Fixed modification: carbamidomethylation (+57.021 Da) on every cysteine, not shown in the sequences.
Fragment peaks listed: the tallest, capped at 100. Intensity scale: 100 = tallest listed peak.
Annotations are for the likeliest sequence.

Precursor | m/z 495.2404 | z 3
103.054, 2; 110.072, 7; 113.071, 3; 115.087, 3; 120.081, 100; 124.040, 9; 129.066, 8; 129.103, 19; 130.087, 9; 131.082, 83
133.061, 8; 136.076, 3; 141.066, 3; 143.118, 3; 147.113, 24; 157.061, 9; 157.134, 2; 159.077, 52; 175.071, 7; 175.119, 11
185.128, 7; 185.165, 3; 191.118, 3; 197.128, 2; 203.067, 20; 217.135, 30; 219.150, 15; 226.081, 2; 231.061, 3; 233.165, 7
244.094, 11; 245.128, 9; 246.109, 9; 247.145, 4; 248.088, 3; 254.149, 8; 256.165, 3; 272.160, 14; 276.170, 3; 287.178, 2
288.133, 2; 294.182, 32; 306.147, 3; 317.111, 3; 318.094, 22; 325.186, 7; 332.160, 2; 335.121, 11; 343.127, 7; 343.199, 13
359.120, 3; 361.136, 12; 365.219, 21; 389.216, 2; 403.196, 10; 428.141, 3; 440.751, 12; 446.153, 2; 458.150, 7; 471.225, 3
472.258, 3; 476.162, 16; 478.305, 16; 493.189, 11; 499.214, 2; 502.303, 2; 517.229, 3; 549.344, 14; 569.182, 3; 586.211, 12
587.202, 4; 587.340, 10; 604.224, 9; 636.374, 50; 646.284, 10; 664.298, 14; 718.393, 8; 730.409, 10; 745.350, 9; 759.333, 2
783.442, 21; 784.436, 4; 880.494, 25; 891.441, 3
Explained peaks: imm. F = 120.081 | a2 = 131.082 | b2 = 159.077 | y6 = 636.374 | y2 = 294.182 | PF-CO internal = 217.135 | y8 = 880.494 | y1 = 147.113 | SDD internal = 318.094 | y3 = 365.219 | y7 = 783.442 | SD internal = 203.067 | y1-H2O = 129.103 | y4 = 478.305 | b5 = 476.162 | SAL internal = 272.160 | y5 = 549.344 | SALA internal = 343.199 | y8++ = 440.751 | b6-H2O = 586.211 | b4 = 361.136 | DQ internal = 244.094 | PFSA internal = 403.196 | b6 = 604.224 | PF internal = 245.128 | y1-NH3 = 130.087 | b3 = 246.109 | SAL-H2O internal = 254.149 | b5-H2O = 458.150 | AL internal = 185.128 | b4-H2O = 343.127 | SD-CO internal = 175.071 | FSA internal = 306.147 | DD internal = 231.061 | DDQ internal = 359.120 | ALA internal = 256.165 | b2-H2O = 141.066 | y2-H2O = 276.170 | SDDQ internal = 446.153 | AL-CO internal = 157.134 | FSA-H2O internal = 288.133 | PFS internal = 332.160
Best match: SASDDQPFSALAFK
Conf.: 0.99
Other possibilities: nothing close
Mods: none; Monoisotopic mass: 1482.6991 Da; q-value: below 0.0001

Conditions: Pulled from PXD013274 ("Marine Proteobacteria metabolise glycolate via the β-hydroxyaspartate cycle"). The material is from Paracoccus denitrificans PD1222. Recorded for this sample: strain: PD1222; material: cells; time: mid-exponential phase; extract: SDS lysate, tryptic peptides (SP3). Peptides were produced with trypsin as the protease. What were the spectra measured on? Q Exactive.